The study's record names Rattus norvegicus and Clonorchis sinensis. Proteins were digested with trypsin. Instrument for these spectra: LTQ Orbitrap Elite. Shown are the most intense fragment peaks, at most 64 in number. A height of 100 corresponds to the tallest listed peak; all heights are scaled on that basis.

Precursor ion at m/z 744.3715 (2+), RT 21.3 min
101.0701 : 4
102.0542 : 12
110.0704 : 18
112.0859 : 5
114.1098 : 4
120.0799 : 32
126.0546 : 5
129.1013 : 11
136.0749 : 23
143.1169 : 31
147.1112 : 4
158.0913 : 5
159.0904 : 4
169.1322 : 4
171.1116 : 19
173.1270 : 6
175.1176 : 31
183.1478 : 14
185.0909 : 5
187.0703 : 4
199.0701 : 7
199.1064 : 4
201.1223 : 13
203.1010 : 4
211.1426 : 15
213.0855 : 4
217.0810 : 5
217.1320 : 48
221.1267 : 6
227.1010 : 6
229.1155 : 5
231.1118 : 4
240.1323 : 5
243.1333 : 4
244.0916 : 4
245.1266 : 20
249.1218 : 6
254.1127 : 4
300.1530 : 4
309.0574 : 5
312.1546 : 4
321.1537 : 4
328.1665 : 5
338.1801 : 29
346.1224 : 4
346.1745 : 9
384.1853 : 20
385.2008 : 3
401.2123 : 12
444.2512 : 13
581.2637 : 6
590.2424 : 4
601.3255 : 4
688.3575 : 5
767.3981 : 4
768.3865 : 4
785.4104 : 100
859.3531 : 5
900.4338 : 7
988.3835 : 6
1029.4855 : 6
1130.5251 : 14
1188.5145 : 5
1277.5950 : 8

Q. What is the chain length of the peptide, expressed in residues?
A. A total of 13 residues.

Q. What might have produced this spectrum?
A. IPFTEDPSSLPER
ID confidence: high, 99%

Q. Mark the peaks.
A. 785.4104 = y7; 217.1320 = int PF-CO; 120.0799 = immonium F; 175.1176 = y1; 384.1853 = y3-NH3; 245.1266 = int PF; 211.1426 = b2; 1130.5251 = y10; 183.1478 = a2; 201.1223 = int SL; 401.2123 = y3; 102.0542 = immonium E; 346.1745 = int PFT; 1277.5950 = y11; 900.4338 = y8; 221.1267 = int FT-CO; 249.1218 = int FT; 173.1270 = int SL-CO; 227.1010 = int PE; 1029.4855 = y9; 185.0909 = int PS; 158.0913 = y1-NH3; 688.3575 = y6; 112.0859 = immonium R-NH3; 213.0855 = int DP; 346.1224 = int TED; 767.3981 = y7-H2O; 601.3255 = y5; 768.3865 = y7-NH3; 590.2424 = int PFTED; 199.1064 = int PE-CO; 231.1118 = int FT-H2O

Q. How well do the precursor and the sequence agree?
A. The m/z calculates to 744.3725, so the error is -1.3 ppm.

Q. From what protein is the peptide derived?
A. Branched-chain-amino-acid aminotransferase (CSKR_103937, A0A8T1MR01, Clonorchis sinensis), residues 377 to 389 (not unique: other genes encoding it, 1).

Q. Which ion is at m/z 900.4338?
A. You are looking at y8 at m/z 900.4338, which corresponds to the last 8 residues (DPSSLPER), charge 1+.